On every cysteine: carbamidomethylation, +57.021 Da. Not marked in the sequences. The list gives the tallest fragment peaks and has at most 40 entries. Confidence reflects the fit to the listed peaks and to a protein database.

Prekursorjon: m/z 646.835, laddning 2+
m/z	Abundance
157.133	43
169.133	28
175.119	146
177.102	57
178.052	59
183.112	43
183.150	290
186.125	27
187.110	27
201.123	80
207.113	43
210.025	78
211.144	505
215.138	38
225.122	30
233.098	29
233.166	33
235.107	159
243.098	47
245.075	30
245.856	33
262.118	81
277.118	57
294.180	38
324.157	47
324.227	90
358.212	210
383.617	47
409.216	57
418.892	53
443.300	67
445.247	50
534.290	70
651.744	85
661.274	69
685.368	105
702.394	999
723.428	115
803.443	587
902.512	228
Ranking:
1) GGFEVTPPVSFR: 99%
Modifications: none
Chemical formula: C60H89N15O17
Backbone bonds with an ion: 6 of 11
Measured neutral mass: 1291.655 Da
Specificity: one end was not made by the enzyme
Labelled peaks:
y1 175.119
int(VT-H2O) 183.112
int(VS) 187.110
int(VT) 201.123
int(SF-CO) 207.113
int(SF) 235.107
b3 262.118
int(FE) 277.118
int(PPV) 294.180
y3 409.216
y6-NH3 685.368
y6 702.394
y7 803.443
y8 902.512

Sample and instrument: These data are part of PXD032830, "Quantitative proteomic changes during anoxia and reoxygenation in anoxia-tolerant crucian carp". The study asks how the proteome of the anoxia-tolerant crucian carp responds to anoxia and reoxygenation. Brain, heart and liver from fish kept in normoxia, five days of anoxia, or five days of anoxia plus one day of reoxygenation (six fish per group) were analysed by label-free proteomics. Experimental condition: organism: Carassius carassius. Peptides were produced with trypsin as the protease. The peptides were measured on Q Exactive.